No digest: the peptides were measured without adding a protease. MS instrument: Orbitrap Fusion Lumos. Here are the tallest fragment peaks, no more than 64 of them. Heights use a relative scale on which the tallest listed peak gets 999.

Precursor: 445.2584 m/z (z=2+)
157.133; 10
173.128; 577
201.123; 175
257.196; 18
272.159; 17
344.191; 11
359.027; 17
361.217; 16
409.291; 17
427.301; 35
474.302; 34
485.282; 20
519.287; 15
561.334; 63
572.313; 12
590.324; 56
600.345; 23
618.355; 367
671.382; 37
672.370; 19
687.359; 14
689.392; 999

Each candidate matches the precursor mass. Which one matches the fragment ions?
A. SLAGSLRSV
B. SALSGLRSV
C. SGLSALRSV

A, which is SLAGSLRSV.

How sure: 0.99
Peak assignments:
173.128	a2
201.123	b2
272.159	b3
344.191	y3-NH3
361.217	y3
474.302	y4
561.334	y5
600.345	y6-H2O
618.355	y6
671.382	y7-H2O
672.370	y7-NH3
689.392	y7